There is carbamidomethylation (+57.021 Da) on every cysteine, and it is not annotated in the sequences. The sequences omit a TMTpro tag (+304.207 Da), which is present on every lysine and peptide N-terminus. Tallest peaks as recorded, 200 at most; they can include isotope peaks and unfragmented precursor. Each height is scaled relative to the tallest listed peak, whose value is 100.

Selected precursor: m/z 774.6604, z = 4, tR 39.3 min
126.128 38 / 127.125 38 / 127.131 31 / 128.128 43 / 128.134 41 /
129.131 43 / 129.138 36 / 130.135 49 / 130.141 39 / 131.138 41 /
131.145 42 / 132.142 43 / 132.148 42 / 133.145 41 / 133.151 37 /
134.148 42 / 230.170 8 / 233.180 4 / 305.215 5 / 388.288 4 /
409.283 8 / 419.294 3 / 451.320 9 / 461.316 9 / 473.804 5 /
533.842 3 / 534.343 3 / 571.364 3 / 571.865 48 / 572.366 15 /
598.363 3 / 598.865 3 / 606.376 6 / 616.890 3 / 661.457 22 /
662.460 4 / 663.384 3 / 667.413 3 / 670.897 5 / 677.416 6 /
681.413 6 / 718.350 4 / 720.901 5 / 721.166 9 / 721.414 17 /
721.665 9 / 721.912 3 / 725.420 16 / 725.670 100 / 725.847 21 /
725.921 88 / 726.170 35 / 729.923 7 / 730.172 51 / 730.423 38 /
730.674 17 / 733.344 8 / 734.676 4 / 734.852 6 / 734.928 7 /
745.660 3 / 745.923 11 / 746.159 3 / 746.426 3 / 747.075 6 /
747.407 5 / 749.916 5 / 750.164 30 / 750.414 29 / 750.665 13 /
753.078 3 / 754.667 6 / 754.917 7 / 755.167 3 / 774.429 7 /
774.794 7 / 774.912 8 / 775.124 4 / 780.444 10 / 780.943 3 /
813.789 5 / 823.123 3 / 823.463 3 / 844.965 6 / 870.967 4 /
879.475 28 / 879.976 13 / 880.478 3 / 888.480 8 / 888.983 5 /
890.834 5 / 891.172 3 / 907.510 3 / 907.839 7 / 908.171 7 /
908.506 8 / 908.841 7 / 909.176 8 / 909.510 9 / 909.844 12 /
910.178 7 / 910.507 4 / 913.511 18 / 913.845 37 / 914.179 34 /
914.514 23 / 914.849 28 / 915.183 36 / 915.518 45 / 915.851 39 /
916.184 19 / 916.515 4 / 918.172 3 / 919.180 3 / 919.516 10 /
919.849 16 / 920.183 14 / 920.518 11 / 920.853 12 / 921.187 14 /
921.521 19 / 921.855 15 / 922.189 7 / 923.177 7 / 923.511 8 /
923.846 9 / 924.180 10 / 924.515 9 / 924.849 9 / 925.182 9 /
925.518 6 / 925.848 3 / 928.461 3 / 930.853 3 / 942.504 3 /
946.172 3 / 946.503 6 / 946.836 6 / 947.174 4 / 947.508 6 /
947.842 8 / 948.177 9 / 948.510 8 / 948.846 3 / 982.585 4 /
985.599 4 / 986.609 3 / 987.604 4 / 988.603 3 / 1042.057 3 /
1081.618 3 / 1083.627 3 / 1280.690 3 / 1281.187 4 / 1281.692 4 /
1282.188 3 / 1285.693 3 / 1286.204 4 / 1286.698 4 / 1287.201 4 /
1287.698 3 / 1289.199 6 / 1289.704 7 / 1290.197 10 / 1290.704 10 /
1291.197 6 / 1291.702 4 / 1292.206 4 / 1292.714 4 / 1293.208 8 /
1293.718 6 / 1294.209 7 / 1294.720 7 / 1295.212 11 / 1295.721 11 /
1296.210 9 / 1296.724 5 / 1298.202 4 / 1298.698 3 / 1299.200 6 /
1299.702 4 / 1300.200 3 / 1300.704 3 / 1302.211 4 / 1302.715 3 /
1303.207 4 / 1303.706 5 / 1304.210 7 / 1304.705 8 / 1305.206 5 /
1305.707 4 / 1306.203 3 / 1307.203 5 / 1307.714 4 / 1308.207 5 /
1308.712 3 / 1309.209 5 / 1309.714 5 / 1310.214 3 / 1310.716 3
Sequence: RPNKQEES(ph)ES(ph)PVERPLK
How sure: very high
Other candidates: nothing close
Precursor mass error: +2.9 ppm
Bond coverage: 8 of 16
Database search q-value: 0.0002
Source protein: SRSF protein kinase 1 (SRPK1, Q96SB4)
Measured neutral mass: 3094.612 Da
Order not shown by the fragments: P2-Q5, E7-S10, P11-V12, P15-L16
Explained peaks:
mz,ion
126.128,reporter
127.125,reporter
127.131,reporter
128.128,reporter
128.134,reporter
129.131,reporter
129.138,reporter
130.135,reporter
130.141,reporter
131.138,reporter
131.145,reporter
132.142,reporter
132.148,reporter
133.145,reporter
133.151,reporter
134.148,reporter
305.215,whole tag
409.283,y4(2+)
451.320,y1
461.316,b1
473.804,y5(2+)
571.865,y7(2+)
572.366,y7(2+) M+1
606.376,y8-98(2+)
616.890,b5(2+)
661.457,y3
662.460,y3 M+1
670.897,y9-98(2+)
681.413,b6(2+)
750.164,precursor-98(4+)
750.414,precursor-98(4+) M+1
750.665,precursor-98(4+) M+2
780.444,b8-98(2+)
780.943,b8-98(2+) M+1
844.965,b9-98(2+)
928.461,b10-98(2+)

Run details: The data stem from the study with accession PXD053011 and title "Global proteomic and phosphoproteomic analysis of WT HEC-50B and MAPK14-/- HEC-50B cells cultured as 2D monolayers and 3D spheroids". Taxon: Homo sapiens. Sample conditions: strain: HEC-50B; material: cells; time: 12 days culture; extract: phosphopeptides (Fe-NTA enrichment); mixed conditions: wild type and MAPK14 knockout, 2D monolayer and 3D spheroid; fraction: 4. Digestion enzyme: trypsin. MS instrument: Orbitrap Exploris 480 | fragmentation: HCD.